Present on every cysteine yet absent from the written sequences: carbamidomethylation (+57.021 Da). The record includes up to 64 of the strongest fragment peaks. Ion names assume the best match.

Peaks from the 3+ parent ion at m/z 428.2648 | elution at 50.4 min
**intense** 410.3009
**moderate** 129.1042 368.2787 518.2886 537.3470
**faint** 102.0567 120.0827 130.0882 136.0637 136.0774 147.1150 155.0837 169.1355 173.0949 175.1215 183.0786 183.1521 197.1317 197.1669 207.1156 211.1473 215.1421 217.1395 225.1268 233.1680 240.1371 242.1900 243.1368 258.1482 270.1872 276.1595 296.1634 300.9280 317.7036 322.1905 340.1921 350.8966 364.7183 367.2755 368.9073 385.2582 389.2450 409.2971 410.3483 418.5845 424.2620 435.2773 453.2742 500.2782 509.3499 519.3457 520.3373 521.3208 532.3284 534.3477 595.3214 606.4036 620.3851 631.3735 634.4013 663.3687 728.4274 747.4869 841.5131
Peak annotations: 147.12 is y1, 276.16 is y2, 389.25 is y3, 518.29 is y4, 631.37 is y5, 728.43 is y6, 364.72 is y6++, 841.51 is y7, 129.10 is y1-H2O, 130.09 is y1-NH3, 258.15 is y2-H2O, 500.28 is y4-H2O, 183.08 is b2-H2O, 296.16 is b3-H2O, 424.26 is b4-H2O, 537.35 is b5-H2O, 634.40 is b6-H2O, 317.70 is b6-H2O++, 747.49 is b7-H2O, 102.06 is a1, 173.09 is a2, 340.19 is internal PIE, 453.27 is internal LPIE
Putative IDs:
1. EAIKLPIEIEK (confident, 99%)
PTMs: none
Elemental formula: C59H103N13O18
Monoisotopic mass: 1281.7544 Da
Backbone bonds with an ion: 7 of 10
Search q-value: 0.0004
Source protein: Uncharacterized protein (RAK27_14960, A0AAW9K5F7)
Residues: 91-101

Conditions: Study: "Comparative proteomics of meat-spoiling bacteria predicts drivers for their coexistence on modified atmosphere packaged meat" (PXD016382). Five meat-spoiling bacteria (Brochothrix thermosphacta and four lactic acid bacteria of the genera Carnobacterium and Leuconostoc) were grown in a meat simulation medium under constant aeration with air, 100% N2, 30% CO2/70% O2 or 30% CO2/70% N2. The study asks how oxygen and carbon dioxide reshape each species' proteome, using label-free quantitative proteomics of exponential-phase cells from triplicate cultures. Sample conditions: material: bacterial cells; medium: meat simulation medium; time: exponential growth phase. Proteolysis: trypsin. These are HCD spectra acquired on Q Exactive HF-X.